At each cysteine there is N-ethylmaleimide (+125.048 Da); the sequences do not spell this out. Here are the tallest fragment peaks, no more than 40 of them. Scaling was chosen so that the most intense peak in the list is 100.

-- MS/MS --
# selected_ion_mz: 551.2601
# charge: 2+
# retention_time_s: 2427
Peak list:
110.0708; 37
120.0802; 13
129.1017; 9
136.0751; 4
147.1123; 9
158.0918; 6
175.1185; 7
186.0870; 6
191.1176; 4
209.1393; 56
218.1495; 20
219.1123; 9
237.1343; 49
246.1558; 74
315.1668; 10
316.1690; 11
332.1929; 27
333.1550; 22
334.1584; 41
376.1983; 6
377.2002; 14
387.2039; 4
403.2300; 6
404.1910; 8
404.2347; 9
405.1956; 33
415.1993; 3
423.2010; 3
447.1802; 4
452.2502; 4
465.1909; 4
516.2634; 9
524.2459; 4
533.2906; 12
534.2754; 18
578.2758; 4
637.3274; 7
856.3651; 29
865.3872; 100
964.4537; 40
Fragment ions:
y(1) 175.1185
y(2) 246.1558
y(4) 524.2459
y(5) 637.3274
y(6) 865.3872
y(7) 964.4537
b(2) 237.1343
b(3) 465.1909
b(4) 578.2758
b(6) 856.3651
y(1)-NH3 158.0918
b(3)-H2O 447.1802
a(2) 209.1393
imm. H 110.0708
imm. Y 136.0751
Match: HVCLYDAR 99%
PTMs: only the fixed ones
Calculated mass: 1100.5073 Da
Precursor error: -1.5 ppm
Backbone bonds with an ion: 6 of 7
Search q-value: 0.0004
Neutral mass: 1100.506 Da

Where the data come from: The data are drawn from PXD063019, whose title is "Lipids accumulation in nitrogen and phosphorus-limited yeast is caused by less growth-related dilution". Organisms in this study: Yarrowia lipolytica and Rhodotorula toruloides. Cryomilled cells lysed in SDS, reduced, NEM-alkylated, methanol-chloroform precipitated, UPS2 spiked, LysC/trypsin digested, medium-pH reverse-phase fractionated into 24 fractions; label-free DDA on nLC-1200 with Orbitrap Fusion Lumos, 90-min gradient. Experimental condition: strain: IFO0880; material: cells; method: label-free data-dependent acquisition, Orbitrap Fusion Lumos. The sample was digested using trypsin. Peptides were fragmented with HCD.